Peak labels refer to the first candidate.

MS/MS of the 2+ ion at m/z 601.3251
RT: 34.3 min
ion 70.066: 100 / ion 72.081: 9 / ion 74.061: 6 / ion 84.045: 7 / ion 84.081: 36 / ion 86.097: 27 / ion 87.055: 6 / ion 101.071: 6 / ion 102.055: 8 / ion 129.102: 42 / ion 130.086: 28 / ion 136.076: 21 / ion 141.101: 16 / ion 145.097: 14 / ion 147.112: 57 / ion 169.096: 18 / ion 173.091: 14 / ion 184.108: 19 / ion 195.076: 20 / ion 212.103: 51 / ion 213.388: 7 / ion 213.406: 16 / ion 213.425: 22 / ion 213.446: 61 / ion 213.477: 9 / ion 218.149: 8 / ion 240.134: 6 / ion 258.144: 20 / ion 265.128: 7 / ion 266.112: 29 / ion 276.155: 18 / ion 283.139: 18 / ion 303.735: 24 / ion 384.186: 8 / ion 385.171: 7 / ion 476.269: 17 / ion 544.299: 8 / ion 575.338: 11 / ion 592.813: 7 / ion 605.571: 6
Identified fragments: 70.066: immonium P; 147.112: y1; 212.103: b2; 129.102: y1-H2O; 84.081: immonium K-NH3; 266.112: b3-NH3; 130.086: y1-NH3; 86.097: immonium L/I; 195.076: b2-NH3; 258.144: y2-H2O; 184.108: a2; 283.139: b3; 169.096: int(PA); 276.155: y2; 476.269: y4; 141.101: int(PA-CO); 173.091: int(AT); 145.097: int(AT-CO); 575.338: y5; 72.081: immonium V; 544.299: y10²⁺; 384.186: b4; 102.055: immonium E; 265.128: b3-H2O; 84.045: immonium E-H2O; 385.171: int(PATD); 592.813: precursor-NH3²⁺; 74.061: immonium T; 87.055: a1
Candidate: NPATDKVSLEK (very strong)
Calculated monoisotopic mass: 1200.6350 Da | Precursor error: +0.5 ppm | Share of listed intensity explained: 77% | Bond coverage: 8 of 10 | Source protein: ATP-binding subunit ClpA (ClpA) (FTRO_0080070, A0A3F3H4L1) | Neutral mass: 1200.636 Da | Residues whose order the peaks leave open: D5-K6, S8-L9

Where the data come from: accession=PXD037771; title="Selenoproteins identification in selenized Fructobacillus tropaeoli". The sample was taken from Fructobacillus tropaeoli. Experimental condition: strain: CRL 2034; material: cell-free extract; medium: MRSf; time: 24 h growth; extract: size-exclusion chromatography selenium peak fraction, trypsin digest. Enzyme used for proteolysis: trypsin. Peptides were fragmented with HCD and the spectra were recorded on Q Exactive HF.